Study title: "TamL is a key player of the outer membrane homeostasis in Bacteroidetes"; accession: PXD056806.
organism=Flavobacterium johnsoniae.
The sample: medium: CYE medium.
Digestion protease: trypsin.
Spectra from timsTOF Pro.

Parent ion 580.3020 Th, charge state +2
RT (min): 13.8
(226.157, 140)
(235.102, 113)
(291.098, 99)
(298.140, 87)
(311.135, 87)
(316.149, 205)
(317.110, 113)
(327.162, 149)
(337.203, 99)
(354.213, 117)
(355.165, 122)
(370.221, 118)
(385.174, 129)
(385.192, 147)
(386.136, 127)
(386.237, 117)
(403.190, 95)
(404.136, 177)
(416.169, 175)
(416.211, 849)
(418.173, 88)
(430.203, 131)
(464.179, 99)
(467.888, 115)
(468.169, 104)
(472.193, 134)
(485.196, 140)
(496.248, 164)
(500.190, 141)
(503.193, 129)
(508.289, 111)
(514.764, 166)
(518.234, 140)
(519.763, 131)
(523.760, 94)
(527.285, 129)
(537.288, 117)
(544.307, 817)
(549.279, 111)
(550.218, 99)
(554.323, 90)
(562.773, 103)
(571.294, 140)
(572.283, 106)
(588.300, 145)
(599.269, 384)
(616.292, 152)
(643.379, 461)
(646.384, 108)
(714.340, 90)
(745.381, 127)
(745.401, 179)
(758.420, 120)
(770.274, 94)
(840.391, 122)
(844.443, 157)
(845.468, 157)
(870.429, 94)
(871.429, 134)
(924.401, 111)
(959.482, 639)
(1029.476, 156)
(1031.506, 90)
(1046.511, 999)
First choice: LSDSNVKPQTA
Confidence: 99%
Precursor error: +1.2 ppm; Intensity explained: 54%; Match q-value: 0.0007; Specificity: one end was not made by the enzyme; Residues the ladder does not order: P8-A11
Explained peaks:
(226.157, 140) <int. KP>
(235.102, 113) <none>
(291.098, 99) <none>
(298.140, 87) <b3-H2O>
(311.135, 87) <none>
(316.149, 205) <b3>
(317.110, 113) <int. DSN>
(327.162, 149) <none>
(337.203, 99) <none>
(354.213, 117) <int. KPQ>
(355.165, 122) <none>
(370.221, 118) <none>
(385.174, 129) <b4-H2O>
(385.192, 147) <none>
(386.136, 127) <none>
(386.237, 117) <none>
(403.190, 95) <b4>
(404.136, 177) <none>
(416.169, 175) <none>
(416.211, 849) <y4>
(418.173, 88) <none>
(430.203, 131) <none>
(464.179, 99) <none>
(467.888, 115) <none>
(468.169, 104) <none>
(472.193, 134) <none>
(485.196, 140) <none>
(496.248, 164) <none>
(500.190, 141) <b5-NH3>
(503.193, 129) <none>
(508.289, 111) <none>
(514.764, 166) <none>
(518.234, 140) <none>
(519.763, 131) <none>
(523.760, 94) <y10++>
(527.285, 129) <y5-NH3>
(537.288, 117) <none>
(544.307, 817) <y5>
(549.279, 111) <none>
(550.218, 99) <none>
(554.323, 90) <none>
(562.773, 103) <none>
(571.294, 140) <precursor-H2O++>
(572.283, 106) <none>
(588.300, 145) <a6>
(599.269, 384) <b6-NH3>
(616.292, 152) <b6>
(643.379, 461) <y6>
(646.384, 108) <none>
(714.340, 90) <none>
(745.381, 127) <none>
(745.401, 179) <none>
(758.420, 120) <none>
(770.274, 94) <none>
(840.391, 122) <none>
(844.443, 157) <y8>
(845.468, 157) <none>
(870.429, 94) <none>
(871.429, 134) <none>
(924.401, 111) <none>
(959.482, 639) <y9>
(1029.476, 156) <y10-NH3>
(1031.506, 90) <none>
(1046.511, 999) <y10>